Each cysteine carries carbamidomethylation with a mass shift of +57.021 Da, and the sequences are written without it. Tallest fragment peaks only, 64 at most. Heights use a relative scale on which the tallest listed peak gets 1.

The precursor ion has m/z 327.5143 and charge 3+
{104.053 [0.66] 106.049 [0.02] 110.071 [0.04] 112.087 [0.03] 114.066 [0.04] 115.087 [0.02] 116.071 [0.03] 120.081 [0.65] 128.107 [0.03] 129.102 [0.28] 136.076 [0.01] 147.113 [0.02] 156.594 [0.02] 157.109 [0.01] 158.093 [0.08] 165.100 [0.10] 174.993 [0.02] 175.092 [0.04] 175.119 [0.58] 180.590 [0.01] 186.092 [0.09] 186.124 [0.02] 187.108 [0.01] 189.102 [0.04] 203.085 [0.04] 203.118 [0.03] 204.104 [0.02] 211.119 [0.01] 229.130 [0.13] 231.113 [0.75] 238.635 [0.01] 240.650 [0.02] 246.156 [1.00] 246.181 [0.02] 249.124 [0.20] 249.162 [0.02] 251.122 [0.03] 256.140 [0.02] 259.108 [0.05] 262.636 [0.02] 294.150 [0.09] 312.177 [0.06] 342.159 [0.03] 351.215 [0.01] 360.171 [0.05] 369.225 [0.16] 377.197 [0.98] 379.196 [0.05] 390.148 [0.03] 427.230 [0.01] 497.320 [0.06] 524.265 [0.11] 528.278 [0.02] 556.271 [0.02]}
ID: unknown
Neutral mass: 979.521 Da

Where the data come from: The sample under study is from Bombyx mori. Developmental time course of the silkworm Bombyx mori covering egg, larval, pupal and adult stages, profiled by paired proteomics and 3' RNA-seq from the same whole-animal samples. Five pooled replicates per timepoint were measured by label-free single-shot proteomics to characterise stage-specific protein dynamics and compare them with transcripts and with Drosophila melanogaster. The sample: material: whole animal; time: egg, freshly laid (white); stage: egg. The proteins underwent trypsin digestion. Recorded with HCD fragmentation (instrument: Orbitrap Exploris 480).